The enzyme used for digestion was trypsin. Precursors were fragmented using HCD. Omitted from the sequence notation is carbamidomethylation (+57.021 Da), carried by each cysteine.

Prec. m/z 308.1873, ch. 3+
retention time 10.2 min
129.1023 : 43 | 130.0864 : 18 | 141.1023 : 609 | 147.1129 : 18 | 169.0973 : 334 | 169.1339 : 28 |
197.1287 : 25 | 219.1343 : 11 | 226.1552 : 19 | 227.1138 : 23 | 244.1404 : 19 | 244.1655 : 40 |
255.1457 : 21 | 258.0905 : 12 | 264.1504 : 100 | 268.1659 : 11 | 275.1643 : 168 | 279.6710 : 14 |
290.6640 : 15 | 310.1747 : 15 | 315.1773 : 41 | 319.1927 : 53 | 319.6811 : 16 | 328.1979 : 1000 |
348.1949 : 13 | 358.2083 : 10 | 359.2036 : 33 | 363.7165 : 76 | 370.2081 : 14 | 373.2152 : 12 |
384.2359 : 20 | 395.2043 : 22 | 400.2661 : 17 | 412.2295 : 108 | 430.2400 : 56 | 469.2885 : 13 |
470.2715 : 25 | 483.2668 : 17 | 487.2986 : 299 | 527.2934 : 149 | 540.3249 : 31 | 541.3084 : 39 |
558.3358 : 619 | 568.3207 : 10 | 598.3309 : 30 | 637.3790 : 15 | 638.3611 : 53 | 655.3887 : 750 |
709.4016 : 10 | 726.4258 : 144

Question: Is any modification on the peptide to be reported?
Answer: Negative.

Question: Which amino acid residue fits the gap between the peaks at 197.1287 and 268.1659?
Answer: Between the peaks lies a gap of 71.0372, matching alanine (A), for which the residue mass is 71.0371.

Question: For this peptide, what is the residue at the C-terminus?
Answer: It is lysine (K).

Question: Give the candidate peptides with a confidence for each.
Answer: VPAPASRPK - confident, 99%

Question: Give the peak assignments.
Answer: 147.1129: y1 +K; 244.1655: y2 +P; 400.2661: y3 +R; 487.2986: y4 +S; 558.3358: y5 +A; 279.6710: y5^2+; 655.3887: y6 +P; 328.1979: y6^2+; 219.1343: y6^3+; 726.4258: y7 +A; 363.7165: y7^2+; 275.1643: y8^3+ +P; 197.1287: b2 +VP; 268.1659: b3 +A; 129.1023: y1-H2O; 130.0864: y1-NH3; 226.1552: y2-H2O; 469.2885: y4-H2O; 470.2715: y4-NH3; 540.3249: y5-H2O; 541.3084: y5-NH3; 637.3790: y6-H2O; 638.3611: y6-NH3; 319.1927: y6-H2O^2+; 319.6811: y6-NH3^2+; 709.4016: y7-NH3; 169.1339: a2; 141.1023: internal PA-CO; 169.0973: internal PA; 244.1404: internal SR; 315.1773: internal ASR; 412.2295: internal PASR